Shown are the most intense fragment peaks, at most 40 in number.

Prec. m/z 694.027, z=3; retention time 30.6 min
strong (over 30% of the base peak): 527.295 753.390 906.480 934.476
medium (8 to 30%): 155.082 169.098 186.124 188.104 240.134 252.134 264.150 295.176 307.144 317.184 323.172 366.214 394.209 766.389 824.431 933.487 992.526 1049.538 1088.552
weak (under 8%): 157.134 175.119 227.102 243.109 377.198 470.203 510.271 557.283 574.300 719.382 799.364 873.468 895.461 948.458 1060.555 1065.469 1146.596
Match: [+57.0215]-SAPRPEAPAPGPAAPEPPSAR
Certainty: 0.25
Fragment annotation: y(7) at 753.39 | b(9) at 934.48 | y(5) at 527.30 | a(9) at 906.48 | b(11) at 1088.55 | int. PAPG at 323.17 | y(8) at 824.43 | int. PGPAA at 394.21 | int. APA at 240.13 | b(7) at 766.39 | y(5)²⁺ at 264.15 | y(11) at 1049.54 | int. AP at 169.10 | y(10) at 992.53 | int. PGP at 252.13 | int. PG at 155.08 | a(2) at 188.10 | y(7)²⁺ at 377.20 | y(5)-NH3 at 510.27 | y(1) at 175.12 | a(11) at 1060.56 | y(12) at 1146.60 | y(9) at 895.46 | int. PE at 227.10

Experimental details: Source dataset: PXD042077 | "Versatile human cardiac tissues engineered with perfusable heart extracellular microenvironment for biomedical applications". Sampled organism(s): Sus scrofa domesticus. Decellularized porcine heart extracellular matrix (HEM) hydrogel, used as a scaffold for engineered human cardiac tissues, was profiled by bottom-up proteomics. The design tests reproducibility across production batches from one donor (A#1–A#3) and across different donor hearts (A, B, C). enzyme=trypsin. Acquisition details: instrument Q Exactive HF, fragmentation HCD.